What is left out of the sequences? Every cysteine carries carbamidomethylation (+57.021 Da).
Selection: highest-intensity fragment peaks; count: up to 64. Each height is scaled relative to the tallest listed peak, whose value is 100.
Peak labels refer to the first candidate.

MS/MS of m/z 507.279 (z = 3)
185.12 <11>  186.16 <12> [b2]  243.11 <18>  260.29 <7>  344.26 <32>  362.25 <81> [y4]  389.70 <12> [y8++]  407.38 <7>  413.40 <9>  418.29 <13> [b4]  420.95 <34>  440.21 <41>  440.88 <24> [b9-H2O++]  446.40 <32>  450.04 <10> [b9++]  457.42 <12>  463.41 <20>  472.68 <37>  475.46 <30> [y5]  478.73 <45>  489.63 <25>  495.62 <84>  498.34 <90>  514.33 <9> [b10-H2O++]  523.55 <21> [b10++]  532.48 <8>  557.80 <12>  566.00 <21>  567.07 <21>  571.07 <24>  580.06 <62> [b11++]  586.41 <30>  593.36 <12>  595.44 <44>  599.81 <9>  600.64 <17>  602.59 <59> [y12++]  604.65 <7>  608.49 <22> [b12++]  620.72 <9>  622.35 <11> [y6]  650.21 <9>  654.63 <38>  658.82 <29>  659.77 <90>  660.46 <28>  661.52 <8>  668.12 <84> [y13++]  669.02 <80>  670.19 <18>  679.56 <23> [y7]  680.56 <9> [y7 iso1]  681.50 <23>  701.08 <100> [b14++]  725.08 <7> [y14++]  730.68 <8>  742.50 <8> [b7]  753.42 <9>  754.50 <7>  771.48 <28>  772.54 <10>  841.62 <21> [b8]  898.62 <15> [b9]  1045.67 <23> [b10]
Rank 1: ANMTKPVVGFIGGKT [very strong, 99%]
Molecular formula: C68H114N18O19S | Intensity explained: 37% | Backbone bonds with an ion: 11 of 14 | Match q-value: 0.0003 | Protein: Succinate--CoA ligase [ADP-forming] subunit alpha (sucD, P80865) | Precursor neutral mass: 1518.815 Da

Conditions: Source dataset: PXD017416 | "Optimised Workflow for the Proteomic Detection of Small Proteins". The specimen is from Bacillus subtilis subsp. subtilis str. 168. Conditions of this sample: strain: 168 trp+; material: cells (intracellular proteins); extract: Arg-C digest; method: LTQ Orbitrap Elite, CID. MS2 fragmentation method: CID. Fragments were measured at unit resolution, so match them within 0.5 m/z.